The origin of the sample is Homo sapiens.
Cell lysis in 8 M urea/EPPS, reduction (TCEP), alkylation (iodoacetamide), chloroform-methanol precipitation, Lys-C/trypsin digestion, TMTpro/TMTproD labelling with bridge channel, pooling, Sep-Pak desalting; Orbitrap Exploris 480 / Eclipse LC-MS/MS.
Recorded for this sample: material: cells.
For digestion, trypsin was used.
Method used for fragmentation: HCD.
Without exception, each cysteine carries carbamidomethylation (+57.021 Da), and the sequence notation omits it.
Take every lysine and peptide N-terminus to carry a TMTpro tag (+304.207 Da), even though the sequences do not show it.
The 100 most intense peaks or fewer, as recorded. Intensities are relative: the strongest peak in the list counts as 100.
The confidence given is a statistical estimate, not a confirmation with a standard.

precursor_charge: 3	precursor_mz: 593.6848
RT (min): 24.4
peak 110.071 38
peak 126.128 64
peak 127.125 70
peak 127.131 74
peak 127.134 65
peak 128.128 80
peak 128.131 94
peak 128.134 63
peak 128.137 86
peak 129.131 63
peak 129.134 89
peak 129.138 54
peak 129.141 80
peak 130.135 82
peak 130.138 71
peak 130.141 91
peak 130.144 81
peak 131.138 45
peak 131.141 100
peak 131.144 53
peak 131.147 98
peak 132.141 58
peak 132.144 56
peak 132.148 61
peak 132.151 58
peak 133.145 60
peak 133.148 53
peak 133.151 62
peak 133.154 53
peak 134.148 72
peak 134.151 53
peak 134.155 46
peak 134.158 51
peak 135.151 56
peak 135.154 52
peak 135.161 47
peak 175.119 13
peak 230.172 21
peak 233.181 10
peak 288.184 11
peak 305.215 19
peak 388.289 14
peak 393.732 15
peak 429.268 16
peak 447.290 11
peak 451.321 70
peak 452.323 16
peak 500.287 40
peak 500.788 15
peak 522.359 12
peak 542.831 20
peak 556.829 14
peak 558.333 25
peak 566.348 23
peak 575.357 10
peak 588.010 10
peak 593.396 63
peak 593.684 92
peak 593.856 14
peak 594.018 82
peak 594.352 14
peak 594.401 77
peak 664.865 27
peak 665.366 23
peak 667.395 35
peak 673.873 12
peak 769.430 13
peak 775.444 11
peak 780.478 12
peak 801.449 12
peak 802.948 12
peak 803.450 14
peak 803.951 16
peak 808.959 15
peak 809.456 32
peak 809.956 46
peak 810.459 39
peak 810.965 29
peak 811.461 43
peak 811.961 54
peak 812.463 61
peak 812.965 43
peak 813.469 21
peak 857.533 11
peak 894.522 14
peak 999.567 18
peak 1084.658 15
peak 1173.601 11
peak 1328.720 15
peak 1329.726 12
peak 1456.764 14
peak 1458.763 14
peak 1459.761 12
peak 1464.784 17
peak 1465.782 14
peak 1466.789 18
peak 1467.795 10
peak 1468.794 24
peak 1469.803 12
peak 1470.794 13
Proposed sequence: RNPNVNLTDK - confident, 99%
Intensity explained: 76% | Bond coverage: 7 of 9 | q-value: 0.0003 | Protein match: Kinase D-interacting substrate of 220 kDa (KIDINS220, Q9ULH0) | Location: 225-234 | Species: Homo sapiens | Observed mass: 1778.033 Da | Order not shown by the fragments: R1-N2, P3-N4
Peaks accounted for: reporter = 131.141 | reporter = 131.147 | reporter = 128.131 | prec+++ = 593.684 | reporter = 130.141 | reporter = 129.134 | reporter = 128.137 | prec+++ 13C = 594.018 | reporter = 130.135 | reporter = 130.144 | reporter = 128.128 | reporter = 129.141 | reporter = 127.131 | reporter = 134.148 | reporter = 130.138 | y1 = 451.321 | reporter = 127.125 | reporter = 127.134 | reporter = 126.128 | reporter = 129.131 | reporter = 128.134 | reporter = 133.151 | reporter = 132.148 | reporter = 133.145 | reporter = 132.151 | reporter = 132.141 | reporter = 132.144 | reporter = 135.151 | reporter = 129.138 | reporter = 133.154 | reporter = 133.148 | reporter = 134.151 | reporter = 131.144 | reporter = 135.154 | reporter = 134.158 | reporter = 135.161 | reporter = 134.155 | reporter = 131.138 | b6++ = 500.287 | y3 = 667.395 | b9++ = 664.865 | b2-NH3 = 558.333 | y2 = 566.348 | b9++ 13C = 665.366 | whole tag = 305.215 | b6 = 999.567 | y1 13C = 452.323 | b9 = 1328.720 | b6++ 13C = 500.788 | b4++ = 393.732 | b7++ = 556.829 | y5 = 894.522 | prec+++ 13C2 = 594.352 | b4-NH3 = 769.430 | y4 = 780.478 | b9 13C = 1329.726 | b2++ = 288.184 | prec-NH3+++ = 588.010 | b2 = 575.357